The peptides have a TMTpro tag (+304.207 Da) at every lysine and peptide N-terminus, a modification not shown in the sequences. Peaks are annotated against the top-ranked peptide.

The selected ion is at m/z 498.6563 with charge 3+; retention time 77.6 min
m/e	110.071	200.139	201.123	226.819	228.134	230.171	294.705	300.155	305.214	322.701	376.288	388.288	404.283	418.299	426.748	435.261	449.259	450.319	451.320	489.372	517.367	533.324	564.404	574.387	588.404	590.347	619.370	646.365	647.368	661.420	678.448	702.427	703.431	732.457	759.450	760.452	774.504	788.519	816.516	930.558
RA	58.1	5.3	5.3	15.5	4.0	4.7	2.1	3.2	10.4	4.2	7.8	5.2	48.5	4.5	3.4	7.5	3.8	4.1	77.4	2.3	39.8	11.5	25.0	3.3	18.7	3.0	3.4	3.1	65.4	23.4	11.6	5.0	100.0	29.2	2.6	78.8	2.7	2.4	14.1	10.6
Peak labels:
| m/z | ion |
|---|---|
| 451.320 | y1 +K |
| 564.404 | y2 +L |
| 678.448 | y3 +N |
| 404.283 | b1 +V |
| 517.367 | b2 +I |
| 588.404 | b3 +A |
| 703.431 | b4 +D |
| 816.516 | b5 +L |
| 930.558 | b6 +N |
| 661.420 | y3-17 |
| 774.504 | y4-17 |
| 376.288 | a1 |
| 489.372 | a2 |
| 788.519 | a5 |
| 200.139 | LN-28 internal |
| 228.134 | LN internal |
| 300.155 | IAD internal |
| 305.214 | tag ion |
Top candidate: VIADLNLK
Posterior probability: 99%
Formula: C56[13C]14H122N12[15N]4O18; Monoisotopic mass: 1492.9474 Da; Share of listed intensity explained: 56%; From protein: Solute-binding protein family 3/N-terminal domain-containing protein (Bd1343, Q6MNB6); Position in protein: 234-241; Species: Bdellovibrio bacteriovorus; Residues the ladder does not order: none

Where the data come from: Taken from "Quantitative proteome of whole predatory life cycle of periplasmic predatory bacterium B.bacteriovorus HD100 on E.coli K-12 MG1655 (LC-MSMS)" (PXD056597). The specimen is from Bdellovibrio bacteriovorus HD100. The sample: strain: HD100 and K-12 MG1655; material: cell pellet; genotype: wild type; medium: Ca/HEPES buffer. Digest: trypsin. The instrument used was Orbitrap Fusion Lumos.